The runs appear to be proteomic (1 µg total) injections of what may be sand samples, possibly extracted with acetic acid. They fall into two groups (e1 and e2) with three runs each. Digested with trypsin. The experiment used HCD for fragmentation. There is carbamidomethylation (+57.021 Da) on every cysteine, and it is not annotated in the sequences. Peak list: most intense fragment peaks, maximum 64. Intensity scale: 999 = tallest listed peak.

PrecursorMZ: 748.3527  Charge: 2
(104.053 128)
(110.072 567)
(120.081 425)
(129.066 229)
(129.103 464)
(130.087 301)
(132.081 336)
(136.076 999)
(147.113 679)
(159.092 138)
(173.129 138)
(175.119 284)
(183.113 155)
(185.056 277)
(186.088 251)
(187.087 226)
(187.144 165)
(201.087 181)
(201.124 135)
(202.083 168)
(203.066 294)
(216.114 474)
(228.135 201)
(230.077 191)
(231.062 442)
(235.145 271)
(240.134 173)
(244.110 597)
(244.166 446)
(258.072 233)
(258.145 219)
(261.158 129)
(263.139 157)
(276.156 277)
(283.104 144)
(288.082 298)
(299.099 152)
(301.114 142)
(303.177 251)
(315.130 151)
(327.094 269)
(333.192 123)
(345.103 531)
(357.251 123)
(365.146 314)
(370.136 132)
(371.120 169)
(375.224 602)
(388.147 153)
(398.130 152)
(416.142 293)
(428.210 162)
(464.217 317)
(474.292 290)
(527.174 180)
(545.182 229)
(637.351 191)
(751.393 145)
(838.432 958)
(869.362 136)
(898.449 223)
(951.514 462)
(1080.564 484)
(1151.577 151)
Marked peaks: 147.113 = y(1) +K, 276.156 = y(2) +E, 375.224 = y(3) +V, 474.292 = y(4) +V, 637.351 = y(5) +Y, 751.393 = y(6) +N, 838.432 = y(7) +S, 951.514 = y(8) +I, 1080.564 = y(9) +E, 231.062 = b(2) +DD, 288.082 = b(3) +G, 345.103 = b(4) +G, 416.142 = b(5) +A, 545.182 = b(6) +E, 129.103 = y(1)-H2O, 130.087 = y(1)-NH3, 258.145 = y(2)-H2O, 327.094 = b(4)-H2O, 398.130 = b(5)-H2O, 527.174 = b(6)-H2O, 203.066 = a(2), 388.147 = a(5), 129.066 = int GA, 173.129 = int IS-CO, 183.113 = int IS-H2O, 186.088 = int GGA, 201.087 = int AE, 201.124 = int IS, 202.083 = int SN, 230.077 = int DGG, 235.145 = int YV-CO, 263.139 = int YV, 301.114 = int DGGA, 315.130 = int GGAE, 365.146 = int SNY, 464.217 = int SNYV, 136.076 = Y immonium
What it could be: {"DDGGAEISNYVVEK": 0.99}
Modifications: none; Formula: C63H98N16O26; Theoretical neutral mass: 1494.6838 Da; Precursor mass error: +4.7 ppm; Precursor neutral mass: 1494.691 Da; Order not fixed by the main ion series: none